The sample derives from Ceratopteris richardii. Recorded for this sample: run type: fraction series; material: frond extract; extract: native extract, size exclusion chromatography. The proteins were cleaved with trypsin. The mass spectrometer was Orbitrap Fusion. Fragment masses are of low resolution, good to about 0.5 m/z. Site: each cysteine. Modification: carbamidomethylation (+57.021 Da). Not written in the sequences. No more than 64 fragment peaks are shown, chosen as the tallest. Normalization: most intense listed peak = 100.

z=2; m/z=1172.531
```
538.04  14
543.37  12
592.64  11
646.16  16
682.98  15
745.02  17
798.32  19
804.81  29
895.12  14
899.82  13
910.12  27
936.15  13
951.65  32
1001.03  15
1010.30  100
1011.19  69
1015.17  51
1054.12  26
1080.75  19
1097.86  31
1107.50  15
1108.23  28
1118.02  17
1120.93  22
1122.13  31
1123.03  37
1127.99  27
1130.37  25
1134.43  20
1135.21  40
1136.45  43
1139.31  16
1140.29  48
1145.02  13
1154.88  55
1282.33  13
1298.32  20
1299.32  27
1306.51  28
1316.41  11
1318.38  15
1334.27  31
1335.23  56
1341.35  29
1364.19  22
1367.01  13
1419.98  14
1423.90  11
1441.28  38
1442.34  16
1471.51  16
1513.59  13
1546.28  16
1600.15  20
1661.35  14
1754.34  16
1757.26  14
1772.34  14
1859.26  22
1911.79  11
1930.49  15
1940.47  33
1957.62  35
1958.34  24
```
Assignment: SVEVQSDSAGSSAEPDPQSVDPR
Conf.: probable
PTMs: none | Molecular formula: C94H150N28O42 | Theoretical neutral mass: 2343.0462 Da | Share of listed intensity explained: 29% | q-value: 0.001 | Protein match: Rubredoxin-like domain-containing protein (KP509_13G098300, A0A8T2TIB2) | Residues: 62-84 | Observed mass: 2343.047 Da | Stretches of unproven order: S1-E3, V4-D7, S8-A9, G10-S12, P15-D16, P17-V20, D21-R23
Fragment annotation:
- b7, 745.02
- y7, 798.32
- y8-H2O, 895.12
- y9, 1010.30
- y9 13C, 1011.19
- y20^2+, 1015.17
- b12, 1134.43
- y10, 1139.31
- b14-H2O, 1316.41
- b14, 1334.27
- y14, 1441.28
- y14 13C, 1442.34
- b16, 1546.28
- b20, 1957.62